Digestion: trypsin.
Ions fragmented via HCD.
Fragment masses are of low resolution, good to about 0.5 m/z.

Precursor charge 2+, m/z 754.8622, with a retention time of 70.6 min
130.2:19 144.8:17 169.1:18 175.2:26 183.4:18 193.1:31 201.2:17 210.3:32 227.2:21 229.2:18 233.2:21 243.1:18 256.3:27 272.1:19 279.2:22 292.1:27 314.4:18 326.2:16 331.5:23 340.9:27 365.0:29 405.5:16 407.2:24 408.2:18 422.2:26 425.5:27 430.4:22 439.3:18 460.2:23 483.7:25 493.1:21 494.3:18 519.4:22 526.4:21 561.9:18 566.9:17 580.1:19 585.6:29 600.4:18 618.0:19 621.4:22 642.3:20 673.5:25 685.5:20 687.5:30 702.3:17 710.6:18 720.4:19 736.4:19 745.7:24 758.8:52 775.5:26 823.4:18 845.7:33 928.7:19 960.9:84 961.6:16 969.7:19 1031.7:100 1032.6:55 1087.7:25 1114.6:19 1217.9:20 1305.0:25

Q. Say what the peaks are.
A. 175.2 -> y_1 +R | 687.5 -> y_6 | 758.8 -> y_7 +A | 845.7 -> y_8 +S | 960.9 -> y_9 +D | 1031.7 -> y_10 +A | 1217.9 -> y_11 +W | 1305.0 -> y_12 +S | 292.1 -> b_3 +GM[Oxidation]S | 460.2 -> b_4-H2O | 1032.6 -> y_10 13C

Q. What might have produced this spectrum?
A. GM[Oxidation]SWADSASLQAIR - 0.99

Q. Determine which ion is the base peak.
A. The identity of the m/z 1031.7 peak is y_10: the last 10 residues (ADSASLQAIR), charge 1+.